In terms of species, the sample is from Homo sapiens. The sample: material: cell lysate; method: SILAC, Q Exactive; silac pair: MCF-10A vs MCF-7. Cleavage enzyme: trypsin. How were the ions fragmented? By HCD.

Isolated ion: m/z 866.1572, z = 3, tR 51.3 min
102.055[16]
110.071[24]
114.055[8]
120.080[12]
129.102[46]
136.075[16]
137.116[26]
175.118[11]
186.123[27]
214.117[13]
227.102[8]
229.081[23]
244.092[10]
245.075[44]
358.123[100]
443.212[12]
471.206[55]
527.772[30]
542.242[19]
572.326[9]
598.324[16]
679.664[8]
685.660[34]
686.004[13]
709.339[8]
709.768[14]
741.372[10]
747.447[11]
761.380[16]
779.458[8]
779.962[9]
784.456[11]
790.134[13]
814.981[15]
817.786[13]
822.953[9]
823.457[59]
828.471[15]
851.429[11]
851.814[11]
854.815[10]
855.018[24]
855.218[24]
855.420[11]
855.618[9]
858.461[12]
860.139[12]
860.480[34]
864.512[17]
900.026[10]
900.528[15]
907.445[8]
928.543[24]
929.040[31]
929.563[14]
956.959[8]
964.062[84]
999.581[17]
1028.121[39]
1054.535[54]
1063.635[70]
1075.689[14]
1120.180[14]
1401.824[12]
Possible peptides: {"[Acetyl]-ADEIAKAQVARPGGDTIFGKIIRK": 0.99}
Mods: acetylation on the N-terminus
Calculated monoisotopic mass: 2595.4497 Da
Precursor error: +0.0 ppm
Intensity explained: 60%
From protein: Adenosine 5'-monophosphoramidase HINT1 (HINT1, P49773)
Observed mass: 2595.450 Da
Peaks accounted for: 1075.69 [y9+], 1401.82 [y13+], 779.46 [y14++], 814.98 [y15++], 864.51 [y16++], 928.54 [y17++], 964.06 [y18++], 1028.12 [y19++], 1063.64 [y20++], 1120.18 [y21++], 790.13 [y22+++], 828.47 [y23+++], 114.06 [b1+], 229.08 [b2+], 358.12 [b3+], 471.21 [b4+], 542.24 [b5+], 741.37 [b7+], 598.32 [b11++], 761.38 [b15++], 129.10 [y1-H2O+], 851.43 [b8-H2O+], 443.21 [a4+], 860.14 [prec-H2O+++], 860.48 [prec-NH3+++], 186.12 [int. GK], 245.08 [int. DE], 102.06 [immonium E], 120.08 [immonium F], 779.96 [y14++ iso1], 929.04 [y17++ iso1]